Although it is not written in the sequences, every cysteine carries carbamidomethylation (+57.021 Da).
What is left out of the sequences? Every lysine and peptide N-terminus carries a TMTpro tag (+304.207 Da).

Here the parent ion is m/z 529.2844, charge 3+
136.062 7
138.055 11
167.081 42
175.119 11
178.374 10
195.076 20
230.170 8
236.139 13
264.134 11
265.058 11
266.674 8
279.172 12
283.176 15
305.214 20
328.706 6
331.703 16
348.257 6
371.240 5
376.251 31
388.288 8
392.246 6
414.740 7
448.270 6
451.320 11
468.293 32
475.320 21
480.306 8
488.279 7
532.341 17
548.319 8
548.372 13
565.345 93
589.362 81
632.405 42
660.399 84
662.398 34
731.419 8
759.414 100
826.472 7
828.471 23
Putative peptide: AVGGAPS[Phospho]PPPPVR (confident)
Modified residues: phosphorylation on S7; Intensity explained: 65%; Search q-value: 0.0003; Protein match: TBC1 domain family member 10B (Tbc1d10b, Q8BHL3); Order taken from the database: P6-S7, P11-V12
Marked peaks:
- y(1), 175.119
- PS[Phospho] internal, 265.058
- y(5)^2, 283.176
- intact tag, 305.214
- y(6)^2, 331.703
- a(1), 348.257
- y(3), 371.240
- b(1), 376.251
- y(8)-H3PO4^2, 414.740
- y(4), 468.293
- b(2), 475.320
- b(3), 532.341
- y(5)-NH3, 548.319
- y(5), 565.345
- b(4), 589.362
- a(5), 632.405
- b(5), 660.399
- y(6), 662.398
- y(7)-H3PO4, 731.419
- b(7)-H3PO4, 826.472
- y(8)-H3PO4, 828.471

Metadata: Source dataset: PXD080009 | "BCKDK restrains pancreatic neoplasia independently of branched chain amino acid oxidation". The sample was taken from Mus musculus. Sample conditions: material: pancreas tissue; extract: phosphopeptide enrichment (Fe-NTA). Digestion of the proteins employed trypsin. Fragmentation by HCD; spectra measured on Orbitrap Fusion Lumos.